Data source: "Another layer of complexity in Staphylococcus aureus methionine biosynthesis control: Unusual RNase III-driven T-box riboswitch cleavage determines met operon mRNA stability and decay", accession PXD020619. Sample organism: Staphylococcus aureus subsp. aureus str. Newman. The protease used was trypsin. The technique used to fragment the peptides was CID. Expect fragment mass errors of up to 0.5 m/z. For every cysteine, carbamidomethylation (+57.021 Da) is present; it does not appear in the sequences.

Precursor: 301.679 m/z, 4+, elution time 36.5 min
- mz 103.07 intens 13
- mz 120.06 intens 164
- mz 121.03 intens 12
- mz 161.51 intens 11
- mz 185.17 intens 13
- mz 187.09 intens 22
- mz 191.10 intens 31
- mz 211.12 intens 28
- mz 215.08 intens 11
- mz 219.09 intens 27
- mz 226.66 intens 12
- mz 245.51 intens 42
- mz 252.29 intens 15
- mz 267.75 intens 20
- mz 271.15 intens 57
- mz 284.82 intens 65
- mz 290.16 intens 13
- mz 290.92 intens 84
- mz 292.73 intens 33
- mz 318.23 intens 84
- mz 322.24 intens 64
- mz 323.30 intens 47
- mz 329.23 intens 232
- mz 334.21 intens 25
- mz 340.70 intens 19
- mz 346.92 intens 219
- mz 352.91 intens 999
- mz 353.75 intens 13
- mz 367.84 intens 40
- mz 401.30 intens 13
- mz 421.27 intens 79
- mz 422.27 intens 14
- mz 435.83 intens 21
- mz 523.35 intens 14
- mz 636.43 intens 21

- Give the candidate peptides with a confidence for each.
  FADK[+8.0142]VTIVHR[+10.0083]
Estimated probability: 0.99

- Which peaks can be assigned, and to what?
  y2 +HR[+10.0083] at 322.24 | y3 +V at 421.27 | y3++ at 211.12 | y5++ +TI at 318.23 | y6++ +V at 367.84 | y7++ +K[+8.0142] at 435.83 | y7+++ at 290.92 | y8+++ +D at 329.23 | y9+++ +A at 352.91 | b2 +FA at 219.09 | b3 +D at 334.21 | y9-H2O+++ at 346.92 | a2 at 191.10 | imm(F) at 120.06 | y3 M+1 at 422.27

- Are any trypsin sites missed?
  None present.